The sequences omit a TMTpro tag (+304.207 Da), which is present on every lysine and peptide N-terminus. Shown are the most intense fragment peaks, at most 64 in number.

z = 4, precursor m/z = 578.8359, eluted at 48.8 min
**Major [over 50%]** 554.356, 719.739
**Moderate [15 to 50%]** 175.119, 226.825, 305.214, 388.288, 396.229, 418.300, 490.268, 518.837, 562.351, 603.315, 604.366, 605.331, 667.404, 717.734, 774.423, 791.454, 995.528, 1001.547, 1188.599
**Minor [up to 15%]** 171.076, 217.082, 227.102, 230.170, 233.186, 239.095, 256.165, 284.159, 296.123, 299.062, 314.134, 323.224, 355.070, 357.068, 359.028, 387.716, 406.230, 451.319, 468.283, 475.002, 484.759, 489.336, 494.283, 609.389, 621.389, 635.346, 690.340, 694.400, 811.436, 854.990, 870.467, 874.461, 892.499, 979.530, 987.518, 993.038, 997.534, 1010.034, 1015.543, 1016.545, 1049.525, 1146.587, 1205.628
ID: LADKAPESTPTVYRR (confidence 99%)
Modifications: only the fixed ones
Chemical formula: C90[13C]14H172N24[15N]4O30
Monoisotopic mass: 2311.3145 Da
Precursor error: -0.0 ppm
Explained intensity: 50%
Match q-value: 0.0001
Measured neutral mass: 2311.314 Da
Order not fixed by the main ion series: P6-E7, T11-V12, Y13-R14
Identified fragments:
m/z 175.119: y_1
m/z 217.082: internal ES
m/z 227.102: internal PE
m/z 296.123: internal PES-H2O
m/z 305.214: intact tag
m/z 314.134: internal PES
m/z 387.716: y_6-NH3^2
m/z 396.229: y_6^2
m/z 418.300: b_1
m/z 489.336: b_2
m/z 490.268: y_8^2
m/z 494.283: y_3
m/z 518.837: b_4^2
m/z 554.356: b_5^2
m/z 603.315: y_10^2
m/z 604.366: b_3
m/z 667.404: b_7^2
m/z 694.400: y_5
m/z 774.423: y_6-NH3
m/z 791.454: y_6
m/z 854.990: y_12^2
m/z 892.499: y_7
m/z 979.530: y_8
m/z 1188.599: y_10-NH3
m/z 1205.628: y_10

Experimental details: Cleavage enzyme: trypsin. Instrument | Orbitrap Fusion Lumos.